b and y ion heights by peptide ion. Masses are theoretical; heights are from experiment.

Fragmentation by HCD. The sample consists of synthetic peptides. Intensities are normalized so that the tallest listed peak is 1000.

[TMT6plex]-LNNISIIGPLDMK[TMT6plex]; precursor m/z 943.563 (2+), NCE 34
343.254 = 260 = b1
376.276 = 250 = y1
457.297 = 170 = b2
507.316 = 1000 = y2
571.340 = 360 = b3
622.343 = 150 = y3
684.424 = 360 = b4
735.427 = 20 = y4
771.456 = 370 = b5
832.480 = 240 = y5
884.540 = 390 = b6
889.501 = 680 = y6
997.624 = 380 = b7
1002.586 = 310 = y7
1054.646 = 130 = b8
1115.670 = 90 = y8
1202.702 = 240 = y9
1264.783 = 30 = b10
1315.786 = 40 = y10
1379.810 = 140 = b11
1429.829 = 30 = y11
1510.850 = 20 = b12
1543.872 = 30 = y12

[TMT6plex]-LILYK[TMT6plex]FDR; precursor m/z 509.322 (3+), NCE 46
175.119 = 1000 = y1
290.146 = 50 = y2
343.254 = 650 = b1
397.740 = 10 = y4++
437.214 = 80 = y3
456.338 = 550 = b2
479.271 = 20 = y5++
535.813 = 40 = y6++
545.375 = 60 = b5++
569.422 = 370 = b3
592.355 = 50 = y7++
676.423 = 40 = b7++
732.486 = 100 = b4
794.472 = 20 = y4
957.536 = 50 = y5
1070.620 = 60 = y6
1183.704 = 30 = y7

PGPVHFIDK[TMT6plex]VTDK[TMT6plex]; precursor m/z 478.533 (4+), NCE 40
155.081 = 520 = b2
244.634 = 320 = b5++
252.134 = 100 = b3
318.169 = 80 = b6++
351.203 = 350 = b4
376.276 = 1000 = y1
407.571 = 30 = b9+++
432.224 = 30 = b8++
488.262 = 500 = b5
491.303 = 350 = y2
520.977 = 90 = y9+++
524.842 = 630 = y5++
582.355 = 530 = y6++
586.350 = 240 = y11+++
592.350 = 630 = y3
610.853 = 30 = b9++
635.330 = 100 = b6
638.897 = 680 = y7++
691.419 = 260 = y4
712.432 = 560 = y8++
780.961 = 120 = y9++
830.495 = 60 = y10++

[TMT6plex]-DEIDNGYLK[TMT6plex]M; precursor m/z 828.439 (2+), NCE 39
345.197 = 810 = b1
474.240 = 1000 = b2
507.316 = 480 = y2
587.324 = 260 = b3
620.400 = 270 = y3
702.351 = 860 = b4
753.914 = 70 = b9++
783.464 = 90 = y4
816.394 = 140 = b5
840.485 = 570 = y5
873.415 = 160 = b6
954.528 = 130 = y6
1036.479 = 160 = b7
1069.555 = 70 = y7
1149.562 = 70 = b8
1182.639 = 30 = y8

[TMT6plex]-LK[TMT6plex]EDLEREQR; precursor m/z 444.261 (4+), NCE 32
175.119 = 120 = y1
294.664 = 110 = y4++
303.178 = 230 = y2
343.254 = 10 = b1
350.760 = 80 = b2++
415.281 = 110 = b3++
415.728 = 640 = y6++
432.220 = 80 = y3
448.275 = 90 = b7+++
472.794 = 1000 = b4++
473.241 = 40 = y7++
477.930 = 50 = y9+++
491.289 = 140 = b8+++
529.337 = 130 = b5++
533.975 = 140 = b9+++
537.762 = 20 = y8++
588.321 = 30 = y4
593.858 = 110 = b6++

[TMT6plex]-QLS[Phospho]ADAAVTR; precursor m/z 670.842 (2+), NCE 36
175.119 = 730 = y1
276.167 = 110 = y2
358.229 = 570 = b1
375.235 = 30 = y3
446.272 = 70 = y4
471.313 = 170 = b2
517.309 = 1000 = y5
632.336 = 80 = y6
703.373 = 110 = y7
824.375 = 50 = b5
895.412 = 20 = b6
966.450 = 30 = b7

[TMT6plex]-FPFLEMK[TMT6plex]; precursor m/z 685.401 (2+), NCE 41
376.276 = 530 = y1
377.239 = 1000 = b1
474.291 = 90 = b2
507.316 = 580 = y2
621.360 = 230 = b3
636.359 = 380 = y3
734.444 = 110 = b4
749.443 = 340 = y4
863.486 = 180 = b5
896.511 = 190 = y5
993.564 = 660 = y6

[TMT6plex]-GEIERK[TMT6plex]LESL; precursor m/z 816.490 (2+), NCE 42
132.102 = 80 = y1
287.192 = 300 = b1
416.234 = 1000 = b2
487.813 = 200 = y6++
529.318 = 490 = b3
552.335 = 110 = y7++
586.364 = 240 = b6++
608.877 = 110 = y8++
642.906 = 210 = b7++
658.361 = 650 = b4
707.427 = 580 = b8++
750.943 = 300 = b9++
814.462 = 540 = b5
818.518 = 260 = y5
974.620 = 220 = y6
1103.662 = 90 = y7
1216.746 = 110 = y8

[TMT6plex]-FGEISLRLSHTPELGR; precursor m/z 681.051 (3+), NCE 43
175.119 = 1000 = y1
232.140 = 156 = y2
345.224 = 493 = y3
377.239 = 156 = b1
434.260 = 208 = b2
474.267 = 78 = y4
516.806 = 104 = b7++
563.303 = 987 = b3
571.320 = 493 = y5
573.348 = 52 = b8++
616.864 = 117 = b9++
672.367 = 182 = y6
676.387 = 390 = b4
683.383 = 39 = y12++
685.393 = 104 = b10++
763.419 = 390 = b5
784.443 = 104 = b12++
804.447 = 39 = y14++
809.426 = 130 = y7
876.503 = 117 = b6
896.458 = 169 = y8
1009.543 = 130 = y9

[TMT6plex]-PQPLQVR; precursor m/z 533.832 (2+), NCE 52
175.119 = 520 = y1
274.187 = 90 = y2
327.223 = 30 = b1
402.246 = 50 = y3
455.282 = 1000 = b2
515.330 = 20 = y4
552.334 = 70 = b3
612.383 = 170 = y5
665.418 = 110 = b4
740.441 = 20 = y6
793.477 = 20 = b5

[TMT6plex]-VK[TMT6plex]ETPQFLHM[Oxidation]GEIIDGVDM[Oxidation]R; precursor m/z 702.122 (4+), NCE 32
175.119 = 82 = y1
322.154 = 516 = y2
329.239 = 21 = b1
408.273 = 124 = b3++
437.181 = 21 = y3
458.797 = 217 = b4++
513.641 = 505 = b9+++
562.653 = 299 = b10+++
571.353 = 433 = b6++
581.660 = 155 = b11+++
593.271 = 289 = y5
624.674 = 711 = b12+++
634.286 = 10 = y11++
644.887 = 845 = b7++
662.369 = 320 = b13+++
700.064 = 103 = b14+++
701.429 = 1000 = b8++
708.298 = 247 = y6
738.406 = 144 = b15+++
769.958 = 144 = b9++
790.436 = 21 = b17+++
821.382 = 196 = y7
828.779 = 82 = b18+++
916.587 = 21 = b4
934.466 = 103 = y8
936.508 = 41 = b12++
993.050 = 10 = b13++
1063.509 = 21 = y9
1120.530 = 103 = y10
1267.566 = 21 = y11

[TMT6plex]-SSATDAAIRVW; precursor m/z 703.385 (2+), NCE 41
205.097 = 110 = y1
304.166 = 40 = y2
317.202 = 120 = b1
404.234 = 110 = b2
460.267 = 70 = y3
475.271 = 130 = b3
551.806 = 140 = b9++
573.351 = 50 = y4
576.319 = 110 = b4
644.388 = 40 = y5
691.346 = 1000 = b5
715.425 = 810 = y6
762.383 = 550 = b6
830.452 = 60 = y7
833.420 = 660 = b7
931.500 = 60 = y8
946.504 = 140 = b8
1002.537 = 90 = y9
1089.569 = 110 = y10

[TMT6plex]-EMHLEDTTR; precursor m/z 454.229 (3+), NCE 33
175.119 = 170 = y1
276.167 = 40 = y2
314.160 = 890 = b3++
359.213 = 330 = b1
367.688 = 30 = y6++
370.702 = 130 = b4++
377.214 = 360 = y3
435.223 = 130 = b5++
436.217 = 100 = y7++
490.253 = 1000 = b2
492.241 = 480 = y4
492.737 = 160 = b6++
501.737 = 60 = y8++
543.260 = 20 = b7++
593.784 = 10 = b8++
621.284 = 920 = y5
627.312 = 660 = b3
734.368 = 480 = y6
740.396 = 20 = b4
871.427 = 20 = y7

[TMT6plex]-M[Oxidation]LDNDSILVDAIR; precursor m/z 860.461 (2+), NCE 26
175.119 = 330 = y1
288.203 = 40 = y2
359.240 = 1000 = y3
377.206 = 220 = b1
474.267 = 100 = y4
490.290 = 90 = b2
573.336 = 40 = y5
605.317 = 350 = b3
686.420 = 70 = y6
719.360 = 30 = b4
799.504 = 30 = y7
834.386 = 360 = b5
886.536 = 630 = y8
921.419 = 50 = b6
1001.563 = 50 = y9
1034.503 = 120 = b7
1115.605 = 500 = y10
1147.587 = 80 = b8
1230.632 = 120 = y11
1246.655 = 80 = b9
1343.717 = 190 = y12
1361.682 = 300 = b10
1432.719 = 40 = b11
1545.803 = 100 = b12